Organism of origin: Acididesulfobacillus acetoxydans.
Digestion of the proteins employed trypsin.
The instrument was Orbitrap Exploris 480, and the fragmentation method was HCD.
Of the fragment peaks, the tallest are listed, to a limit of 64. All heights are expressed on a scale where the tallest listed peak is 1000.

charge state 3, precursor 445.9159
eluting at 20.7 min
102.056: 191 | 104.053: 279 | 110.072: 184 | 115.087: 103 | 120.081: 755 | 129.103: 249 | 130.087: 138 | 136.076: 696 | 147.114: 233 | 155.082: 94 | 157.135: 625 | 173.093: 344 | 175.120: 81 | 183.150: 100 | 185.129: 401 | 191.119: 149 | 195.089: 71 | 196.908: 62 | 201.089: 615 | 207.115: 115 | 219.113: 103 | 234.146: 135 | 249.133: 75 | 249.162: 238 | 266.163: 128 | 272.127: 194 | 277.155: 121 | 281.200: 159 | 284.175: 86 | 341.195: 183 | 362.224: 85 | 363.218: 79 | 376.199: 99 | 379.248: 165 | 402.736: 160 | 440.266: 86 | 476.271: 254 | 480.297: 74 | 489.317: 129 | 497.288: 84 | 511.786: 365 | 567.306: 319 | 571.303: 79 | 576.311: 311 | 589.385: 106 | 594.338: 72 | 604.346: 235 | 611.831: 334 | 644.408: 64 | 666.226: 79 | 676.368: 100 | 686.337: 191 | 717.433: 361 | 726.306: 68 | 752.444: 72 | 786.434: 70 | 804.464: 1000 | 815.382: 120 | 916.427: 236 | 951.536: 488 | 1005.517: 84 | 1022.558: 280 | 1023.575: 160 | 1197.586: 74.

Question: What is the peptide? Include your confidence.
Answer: LAEAFSLDRVSK (almost certain, 99%)

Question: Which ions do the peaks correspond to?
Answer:
- y1, 147.114
- y2, 234.146
- y4, 489.317
- y5, 604.346
- y6, 717.433
- y7, 804.464
- y7++, 402.736
- y8, 951.536
- y8++, 476.271
- y9++, 511.786
- y10++, 576.311
- y11++, 611.831
- b2, 185.129
- y1-H2O, 129.103
- y1-NH3, 130.087
- y10-H2O++, 567.306
- a2, 157.135
- AE-CO internal, 173.093
- AF-CO internal, 191.119
- AE internal, 201.089
- AF internal, 219.113
- AEA internal, 272.127
- E immonium, 102.056
- F immonium, 120.081
Likely co-fragmented peptide: KHIPIYLTEDMVGHK (4+, m/z 445.99): b2 266.163, y2 284.175, y3 341.195, b3 379.248, y4 440.266, y5 571.303, b5 589.385, y6 686.337, y7 815.382, y8 916.427